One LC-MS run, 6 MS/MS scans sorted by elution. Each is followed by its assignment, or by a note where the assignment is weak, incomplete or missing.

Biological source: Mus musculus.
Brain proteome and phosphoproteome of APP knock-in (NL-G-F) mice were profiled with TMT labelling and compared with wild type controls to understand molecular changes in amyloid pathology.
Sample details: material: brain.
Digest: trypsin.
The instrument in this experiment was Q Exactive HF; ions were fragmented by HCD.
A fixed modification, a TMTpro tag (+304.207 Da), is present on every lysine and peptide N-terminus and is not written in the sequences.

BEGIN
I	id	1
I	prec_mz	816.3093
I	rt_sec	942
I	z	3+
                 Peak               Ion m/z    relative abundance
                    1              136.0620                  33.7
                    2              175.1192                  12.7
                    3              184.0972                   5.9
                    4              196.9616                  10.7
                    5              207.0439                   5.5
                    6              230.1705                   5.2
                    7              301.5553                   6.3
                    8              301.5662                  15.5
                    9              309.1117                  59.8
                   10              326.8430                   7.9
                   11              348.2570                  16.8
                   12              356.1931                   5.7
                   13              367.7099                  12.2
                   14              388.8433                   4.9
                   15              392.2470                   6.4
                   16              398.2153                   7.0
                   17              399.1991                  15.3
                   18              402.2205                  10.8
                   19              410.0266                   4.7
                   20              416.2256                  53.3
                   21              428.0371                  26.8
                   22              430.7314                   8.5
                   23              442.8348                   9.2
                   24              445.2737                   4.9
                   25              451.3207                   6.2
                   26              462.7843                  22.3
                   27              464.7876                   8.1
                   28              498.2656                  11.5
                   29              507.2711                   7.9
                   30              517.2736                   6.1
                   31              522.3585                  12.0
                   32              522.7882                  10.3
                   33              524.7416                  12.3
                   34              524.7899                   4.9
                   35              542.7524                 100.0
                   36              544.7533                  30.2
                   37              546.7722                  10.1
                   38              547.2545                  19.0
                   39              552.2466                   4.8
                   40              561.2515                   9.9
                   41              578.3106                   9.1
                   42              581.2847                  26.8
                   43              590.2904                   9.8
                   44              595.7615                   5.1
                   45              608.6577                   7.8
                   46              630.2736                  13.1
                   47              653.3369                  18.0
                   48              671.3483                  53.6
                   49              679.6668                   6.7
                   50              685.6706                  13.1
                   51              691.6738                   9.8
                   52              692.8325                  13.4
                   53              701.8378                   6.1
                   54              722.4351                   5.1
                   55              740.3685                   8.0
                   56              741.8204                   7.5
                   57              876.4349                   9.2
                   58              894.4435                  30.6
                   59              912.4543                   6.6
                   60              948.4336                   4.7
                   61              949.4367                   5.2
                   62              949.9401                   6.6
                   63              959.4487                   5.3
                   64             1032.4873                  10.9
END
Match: SGERS(ph)GYS(ph)S(ph)PGS(ph)PGTPGSR
Match probability: 0.45
Not ruled out: SGERS(ph)GY(ph)SS(ph)PGS(ph)PGTPGSR, 0.45
The site of the modification is ambiguous.
Protein's organism: Mus musculus
Labelled peaks (best match): 671.3483 y7, 416.2256 y4, 894.4435 y10-H3PO4, 653.3369 y7-H2O, 399.1991 y4-NH3, 175.1192 y1, 367.7099 b4 2+, 402.2205 b5-H3PO4 2+, 561.2515 b7 2+, 578.3106 b3, 430.7314 b6-H3PO4 2+, 740.3685 y8-H3PO4, 398.2153 y4-H2O, 392.2470 b1, 517.2736 y5, 595.7615 b8-H3PO4 2+, 552.2466 b7-H2O 2+

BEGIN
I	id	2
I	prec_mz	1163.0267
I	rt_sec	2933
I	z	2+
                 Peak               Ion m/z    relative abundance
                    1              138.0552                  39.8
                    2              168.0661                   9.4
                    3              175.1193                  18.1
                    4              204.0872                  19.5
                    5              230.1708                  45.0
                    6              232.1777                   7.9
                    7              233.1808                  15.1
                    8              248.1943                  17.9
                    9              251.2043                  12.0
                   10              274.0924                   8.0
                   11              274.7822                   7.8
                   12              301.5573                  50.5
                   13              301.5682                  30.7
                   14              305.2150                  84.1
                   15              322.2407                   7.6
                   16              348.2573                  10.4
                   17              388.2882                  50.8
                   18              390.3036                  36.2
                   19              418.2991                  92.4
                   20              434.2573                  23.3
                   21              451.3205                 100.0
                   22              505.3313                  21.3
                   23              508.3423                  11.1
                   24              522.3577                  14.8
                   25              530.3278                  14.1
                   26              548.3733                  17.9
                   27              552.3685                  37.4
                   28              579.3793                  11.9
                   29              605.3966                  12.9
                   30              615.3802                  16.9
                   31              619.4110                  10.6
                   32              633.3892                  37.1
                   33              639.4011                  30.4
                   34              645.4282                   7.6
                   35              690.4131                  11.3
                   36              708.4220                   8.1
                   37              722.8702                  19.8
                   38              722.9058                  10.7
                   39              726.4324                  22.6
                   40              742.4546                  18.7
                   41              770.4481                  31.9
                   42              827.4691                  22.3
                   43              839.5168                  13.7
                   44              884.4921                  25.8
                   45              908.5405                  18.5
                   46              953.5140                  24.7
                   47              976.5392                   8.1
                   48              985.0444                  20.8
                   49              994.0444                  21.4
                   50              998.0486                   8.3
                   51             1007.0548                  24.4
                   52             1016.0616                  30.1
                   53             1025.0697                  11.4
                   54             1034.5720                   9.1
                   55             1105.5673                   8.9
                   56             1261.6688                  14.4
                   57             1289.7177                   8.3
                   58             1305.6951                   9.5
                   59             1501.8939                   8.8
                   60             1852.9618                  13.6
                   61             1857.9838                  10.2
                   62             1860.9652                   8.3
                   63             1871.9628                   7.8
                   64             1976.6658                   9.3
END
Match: ISQHGGS(ph)ST(ph)S(ph)LSSTK
Match probability: 0.40
Not ruled out: ISQHGGS(ph)S(ph)TS(ph)LSSTK, 0.35; ISQHGGSS(ph)T(ph)S(ph)LSSTK, 0.20
The site of the modification is ambiguous.
Protein's organism: Mus musculus
Labelled peaks (best match): 451.3205 y1, 418.2991 b1, 305.2150 cleaved tag, 552.3685 y2, 633.3892 b3, 390.3036 a1, 770.4481 b4, 639.4011 y3, 884.4921 b6, 953.5140 b7-H3PO4, 726.4324 y4, 827.4691 b5, 505.3313 b2, 742.4546 a4, 908.5405 y6-H3PO4, 615.3802 b3-H2O, 839.5168 y5, 605.3966 a3, 708.4220 y4-H2O

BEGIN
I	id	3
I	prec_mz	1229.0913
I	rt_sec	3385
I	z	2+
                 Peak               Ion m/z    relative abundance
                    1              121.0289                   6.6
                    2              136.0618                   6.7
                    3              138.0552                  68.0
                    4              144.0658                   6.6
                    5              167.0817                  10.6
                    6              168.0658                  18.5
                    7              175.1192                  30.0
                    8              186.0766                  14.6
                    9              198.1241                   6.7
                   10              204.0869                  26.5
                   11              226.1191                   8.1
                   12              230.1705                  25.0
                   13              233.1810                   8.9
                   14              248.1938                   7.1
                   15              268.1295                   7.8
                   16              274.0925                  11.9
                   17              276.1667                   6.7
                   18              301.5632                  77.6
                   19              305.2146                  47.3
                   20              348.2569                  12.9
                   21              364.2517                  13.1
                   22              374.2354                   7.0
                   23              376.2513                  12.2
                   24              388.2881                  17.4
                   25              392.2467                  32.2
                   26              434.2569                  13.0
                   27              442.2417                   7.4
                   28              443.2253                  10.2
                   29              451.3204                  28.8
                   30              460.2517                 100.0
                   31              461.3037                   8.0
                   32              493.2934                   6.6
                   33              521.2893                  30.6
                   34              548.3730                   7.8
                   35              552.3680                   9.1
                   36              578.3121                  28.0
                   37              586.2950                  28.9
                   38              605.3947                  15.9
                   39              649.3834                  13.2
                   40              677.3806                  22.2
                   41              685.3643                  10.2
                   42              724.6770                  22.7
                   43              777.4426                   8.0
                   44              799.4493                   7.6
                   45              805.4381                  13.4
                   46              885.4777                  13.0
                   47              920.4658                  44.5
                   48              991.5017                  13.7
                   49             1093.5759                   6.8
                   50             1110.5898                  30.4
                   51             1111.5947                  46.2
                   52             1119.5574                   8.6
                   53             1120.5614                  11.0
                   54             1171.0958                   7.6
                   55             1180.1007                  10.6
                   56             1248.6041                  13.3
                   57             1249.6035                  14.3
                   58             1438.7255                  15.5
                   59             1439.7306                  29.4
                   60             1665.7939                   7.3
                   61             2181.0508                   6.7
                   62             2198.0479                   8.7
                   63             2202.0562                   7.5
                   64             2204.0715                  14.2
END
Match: SEGVQDAQEPQSLVGS(ph)PSTR isolated at M+1
Match probability: 0.99
Modifications: phosphorylation on S16
Monoisotopic mass: 2455.1553 Da
Protein's organism: Mus musculus
Labelled peaks: 460.2517 y4, 305.2146 cleaved tag, 1111.5947 y11-H3PO4 13C, 920.4658 b6, 392.2467 b1, 521.2893 b2, 1110.5898 y11-H3PO4, 175.1192 y1, 1439.7306 y14-H3PO4 13C, 586.2950 y6-H3PO4, 578.3121 b3, 677.3806 b4, 1438.7255 y14-H3PO4, 1249.6035 b9 13C, 991.5017 b7, 805.4381 b5, 1248.6041 b9, 649.3834 a4, 364.2517 a1, 885.4777 y9-H3PO4, 1120.5614 b8 13C, 443.2253 y4-NH3, 685.3643 y7-H3PO4, 1119.5574 b8, 226.1191 int. PQ, 777.4426 a5, 442.2417 y4-H2O, 198.1241 int. PQ-CO, 276.1667 y2, 493.2934 a2

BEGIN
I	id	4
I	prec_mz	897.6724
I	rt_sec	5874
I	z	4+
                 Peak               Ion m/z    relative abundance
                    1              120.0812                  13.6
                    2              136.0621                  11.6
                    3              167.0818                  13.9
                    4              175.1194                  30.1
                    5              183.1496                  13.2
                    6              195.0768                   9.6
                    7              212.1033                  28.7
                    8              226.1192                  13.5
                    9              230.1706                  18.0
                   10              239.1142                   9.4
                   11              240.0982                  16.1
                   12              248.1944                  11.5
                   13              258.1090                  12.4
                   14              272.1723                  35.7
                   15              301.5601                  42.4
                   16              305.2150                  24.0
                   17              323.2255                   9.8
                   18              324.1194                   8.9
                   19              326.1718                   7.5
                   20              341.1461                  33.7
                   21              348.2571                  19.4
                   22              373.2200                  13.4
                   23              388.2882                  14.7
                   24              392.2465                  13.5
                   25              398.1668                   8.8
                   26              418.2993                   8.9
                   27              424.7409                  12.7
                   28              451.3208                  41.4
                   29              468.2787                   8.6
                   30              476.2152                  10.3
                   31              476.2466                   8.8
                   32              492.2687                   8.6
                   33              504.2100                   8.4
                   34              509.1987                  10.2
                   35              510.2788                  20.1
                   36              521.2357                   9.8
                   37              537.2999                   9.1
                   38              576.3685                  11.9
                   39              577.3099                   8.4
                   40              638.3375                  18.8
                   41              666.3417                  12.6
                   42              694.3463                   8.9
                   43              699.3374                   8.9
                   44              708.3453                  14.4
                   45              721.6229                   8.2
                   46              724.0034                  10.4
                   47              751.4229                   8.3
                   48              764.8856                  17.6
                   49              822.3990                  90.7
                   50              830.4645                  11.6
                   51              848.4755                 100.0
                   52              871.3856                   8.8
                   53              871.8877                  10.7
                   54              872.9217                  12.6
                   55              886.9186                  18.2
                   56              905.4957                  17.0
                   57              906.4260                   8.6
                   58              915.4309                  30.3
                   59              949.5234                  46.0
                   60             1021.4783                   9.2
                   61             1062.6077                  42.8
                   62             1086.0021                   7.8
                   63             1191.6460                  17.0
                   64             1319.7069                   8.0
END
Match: YS(ph)EERESTFLDEGPNEQEITPLQHTPR isolated at M+1
Match probability: 0.95
Modifications: phosphorylation on S2
Monoisotopic mass: 3585.6585 Da
Protein's organism: Mus musculus
Labelled peaks: 848.4755 y7, 822.3990 b11-H3PO4 2+, 949.5234 y8, 1062.6077 y9, 272.1723 y2, 341.1461 int. PNE, 915.4309 b13-H3PO4 2+, 175.1194 y1, 212.1033 int. PN, 305.2150 cleaved tag, 510.2788 y4, 638.3375 y5, 886.9186 b12-H3PO4 2+, 764.8856 b10-H3PO4 2+, 1191.6460 y10, 240.0982 int. EQ-H2O, 708.3453 b9-H3PO4 2+, 120.0812 immonium F, 373.2200 y3, 424.7409 y7 2+, 872.9217 precursor-H3PO4 4+, 666.3417 b3-H3PO4, 258.1090 int. EQ, 830.4645 y7-H2O, 871.8877 b11 2+ 13C, 239.1142 int. HT, 537.2999 b2-H3PO4, 871.3856 b11 2+, 398.1668 int. EGPN, 476.2466 b5-H3PO4 2+, 468.2787 b1, 492.2687 y4-H2O, 577.3099 int. PLQHT, 751.4229 y6, 1319.7069 y11

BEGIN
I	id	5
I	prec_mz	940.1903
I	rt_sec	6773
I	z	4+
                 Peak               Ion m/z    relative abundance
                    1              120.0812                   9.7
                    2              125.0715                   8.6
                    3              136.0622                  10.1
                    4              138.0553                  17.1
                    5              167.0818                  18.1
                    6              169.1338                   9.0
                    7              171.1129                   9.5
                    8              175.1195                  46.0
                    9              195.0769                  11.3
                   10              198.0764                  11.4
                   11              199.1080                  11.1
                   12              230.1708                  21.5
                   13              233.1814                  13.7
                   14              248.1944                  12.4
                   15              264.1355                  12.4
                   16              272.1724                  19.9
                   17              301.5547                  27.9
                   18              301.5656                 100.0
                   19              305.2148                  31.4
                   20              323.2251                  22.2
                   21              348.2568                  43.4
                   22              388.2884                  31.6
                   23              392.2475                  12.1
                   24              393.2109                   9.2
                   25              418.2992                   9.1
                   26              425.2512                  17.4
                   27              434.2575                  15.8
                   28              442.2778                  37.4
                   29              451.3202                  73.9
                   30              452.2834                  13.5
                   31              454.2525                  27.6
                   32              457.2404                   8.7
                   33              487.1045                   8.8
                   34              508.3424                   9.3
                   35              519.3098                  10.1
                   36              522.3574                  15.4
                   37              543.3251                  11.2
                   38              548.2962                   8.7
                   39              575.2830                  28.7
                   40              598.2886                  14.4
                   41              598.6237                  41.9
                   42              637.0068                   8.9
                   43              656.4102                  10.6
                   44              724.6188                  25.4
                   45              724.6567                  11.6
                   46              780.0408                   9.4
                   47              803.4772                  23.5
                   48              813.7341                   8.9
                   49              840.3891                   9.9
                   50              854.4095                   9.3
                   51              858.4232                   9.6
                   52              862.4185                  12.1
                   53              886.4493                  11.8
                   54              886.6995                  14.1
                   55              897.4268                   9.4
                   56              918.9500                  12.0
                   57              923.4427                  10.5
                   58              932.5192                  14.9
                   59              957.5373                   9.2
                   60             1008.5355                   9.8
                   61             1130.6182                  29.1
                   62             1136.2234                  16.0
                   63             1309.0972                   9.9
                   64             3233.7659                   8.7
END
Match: FSRPDESSQNRDSAPTT(ph)PTS(ph)PTEFLTPGLR isolated at M+2
Match probability: 0.35
Not ruled out: FSRPDESSQNRDSAPTTPT(ph)S(ph)PTEFLTPGLR isolated at M+2, 0.10; FSRPDESSQNRDSAPT(ph)TPTS(ph)PTEFLTPGLR isolated at M+2, 0.10; FSRPDESSQNRDS(ph)APTTPTS(ph)PTEFLTPGLR isolated at M+2, 0.05
The site of the modification is ambiguous.
Labelled peaks (best match): 175.1195 y1, 442.2778 y4, 305.2148 cleaved tag, 1130.6182 y10, 575.2830 b12 3+, 454.2525 b5 2+, 803.4772 y7, 425.2512 y4-NH3, 932.5192 y8, 452.2834 b1, 862.4185 b12 2+, 543.3251 y5, 656.4102 y6, 120.0812 immonium F, 897.4268 b13-NH3 2+

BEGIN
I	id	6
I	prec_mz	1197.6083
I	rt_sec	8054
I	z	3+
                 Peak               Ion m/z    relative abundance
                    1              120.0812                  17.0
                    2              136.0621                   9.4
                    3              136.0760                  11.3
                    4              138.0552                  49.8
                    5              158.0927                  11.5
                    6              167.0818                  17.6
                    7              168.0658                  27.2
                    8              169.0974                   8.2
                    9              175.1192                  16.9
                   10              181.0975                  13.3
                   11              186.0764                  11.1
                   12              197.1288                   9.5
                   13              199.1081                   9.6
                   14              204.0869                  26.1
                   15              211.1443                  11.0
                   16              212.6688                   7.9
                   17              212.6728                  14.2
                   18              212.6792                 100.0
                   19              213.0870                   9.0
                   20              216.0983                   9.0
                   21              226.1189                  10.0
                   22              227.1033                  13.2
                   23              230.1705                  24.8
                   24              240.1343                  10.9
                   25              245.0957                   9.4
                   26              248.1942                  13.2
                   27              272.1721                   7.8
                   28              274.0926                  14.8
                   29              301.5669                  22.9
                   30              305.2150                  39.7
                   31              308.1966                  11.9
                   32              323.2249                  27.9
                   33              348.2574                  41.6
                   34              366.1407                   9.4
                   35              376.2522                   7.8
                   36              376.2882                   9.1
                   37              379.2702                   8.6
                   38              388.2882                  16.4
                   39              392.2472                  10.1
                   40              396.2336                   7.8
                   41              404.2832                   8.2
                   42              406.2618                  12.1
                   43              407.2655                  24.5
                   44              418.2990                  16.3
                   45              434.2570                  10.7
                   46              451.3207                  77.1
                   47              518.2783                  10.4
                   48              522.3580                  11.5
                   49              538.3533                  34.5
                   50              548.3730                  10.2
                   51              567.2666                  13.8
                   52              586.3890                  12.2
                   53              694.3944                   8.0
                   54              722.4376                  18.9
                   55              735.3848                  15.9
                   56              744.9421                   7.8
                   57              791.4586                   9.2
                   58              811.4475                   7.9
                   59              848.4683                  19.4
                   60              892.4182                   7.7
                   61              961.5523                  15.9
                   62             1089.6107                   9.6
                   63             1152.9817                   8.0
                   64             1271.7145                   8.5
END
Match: ETEALLQSIGISPEPPLVPT(ph)PM(ox)S(ph)PSSK isolated at M+1
Match probability: 0.45
Not ruled out: ETEALLQS(ph)IGISPEPPLVPTPM(ox)S(ph)PSSK isolated at M+1, 0.20; ETEALLQSIGIS(ph)PEPPLVPTPM(ox)S(ph)PSSK isolated at M+1, 0.20
The site of the modification is ambiguous.
Protein's organism: Mus musculus
Labelled peaks (best match): 451.3207 y1, 305.2150 cleaved tag, 538.3533 y2, 407.2655 int. PPLV, 848.4683 b5, 722.4376 y4, 735.3848 b4, 961.5523 b6, 567.2666 y7 2+, 406.2618 a1, 308.1966 int. PPL, 434.2570 b1, 518.2783 y7-H3PO4 2+, 1089.6107 b7, 791.4586 y5-H3PO4, 1271.7145 b9-H2O, 396.2336 y5-H3PO4 2+